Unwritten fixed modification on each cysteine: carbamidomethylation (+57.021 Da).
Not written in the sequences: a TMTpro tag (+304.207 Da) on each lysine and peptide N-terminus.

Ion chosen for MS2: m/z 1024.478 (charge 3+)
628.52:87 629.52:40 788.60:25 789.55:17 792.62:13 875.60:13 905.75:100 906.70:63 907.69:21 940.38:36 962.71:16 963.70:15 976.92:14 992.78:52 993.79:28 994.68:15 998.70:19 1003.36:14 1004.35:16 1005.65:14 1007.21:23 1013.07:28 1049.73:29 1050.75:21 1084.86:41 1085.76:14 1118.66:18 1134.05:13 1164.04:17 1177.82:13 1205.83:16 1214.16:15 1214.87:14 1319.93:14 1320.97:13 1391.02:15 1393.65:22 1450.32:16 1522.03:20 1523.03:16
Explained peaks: y5 628.52; y6 +C 788.60; y7 +S 875.60; y8 +S 962.71; y9 +S 1049.73; y11 +GA 1177.82; b5 792.62; b6 +I 905.75; b7 +S 992.78; b10 +PTE 1319.93; b11 +A 1391.02; b12 +M 1522.03; b17^2 976.92; b18-H2O^2 1003.36; y5 iso1 629.52; b6 iso1 906.70; b7 iso1 993.79; y9 iso1 1050.75; b10 iso1 1320.97; b12 iso1 1523.03
Best match: GMEGLISPTEAMGNSN[Deamidated]GASSSCPGWLR
How sure: moderate, 70%
Other possibilities: GMEGLISPTEAMGN[Deamidated]SNGASSSCPGWLR (very weak, 10%)
The doubt is over which residue is modified.

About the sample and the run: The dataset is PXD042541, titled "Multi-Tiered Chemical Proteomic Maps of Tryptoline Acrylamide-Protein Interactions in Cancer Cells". Organism: Homo sapiens. Conditions of this sample: strain: Ramos; material: cells. Protease for the digest: trypsin. Precursors were fragmented using CID. Expect fragment mass errors of up to 0.5 m/z.